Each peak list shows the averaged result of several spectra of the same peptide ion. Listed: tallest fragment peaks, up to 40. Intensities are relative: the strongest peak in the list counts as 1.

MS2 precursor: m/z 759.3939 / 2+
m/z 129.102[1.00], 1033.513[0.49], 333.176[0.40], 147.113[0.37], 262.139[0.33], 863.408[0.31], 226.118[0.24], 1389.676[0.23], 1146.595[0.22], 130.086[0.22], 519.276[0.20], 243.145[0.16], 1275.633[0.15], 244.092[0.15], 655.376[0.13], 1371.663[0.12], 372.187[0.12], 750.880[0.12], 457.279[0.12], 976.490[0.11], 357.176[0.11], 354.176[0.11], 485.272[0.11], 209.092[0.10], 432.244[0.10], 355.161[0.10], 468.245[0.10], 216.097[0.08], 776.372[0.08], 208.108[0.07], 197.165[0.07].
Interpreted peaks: y1 = 147.113 | y2 = 262.139 | y3 = 333.176 | y4 = 432.244 | y5 = 519.276 | y7 = 776.372 | y8 = 863.408 | y9 = 976.490 | y10 = 1033.513 | y11 = 1146.595 | y12 = 1275.633 | y13 = 1389.676 | b2 = 243.145 | b3 = 372.187 | b4 = 485.272 | b6 = 655.376 | b13 = 1371.663 | y1-18 = 129.102 | y1-17 = 130.086 | b2-17 = 226.118 | b3-18 = 354.176 | b3-17 = 355.161 | b4-17 = 468.245 | a4 = 457.279 | prec-17^2 = 750.880 | internal SQ = 216.097 | internal NE = 244.092 | internal NEL = 357.176
Sequences that fit:
1. KNELGLSQESVADK: 99%
Modified residues: none; Elemental formula: C63H108N18O25; Theoretical neutral mass: 1516.7733 Da; Bonds covered: 12 of 13; Residues whose order the peaks leave open: Q8-E9

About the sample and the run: Origin (species): Escherichia coli. Fragmentation = HCD.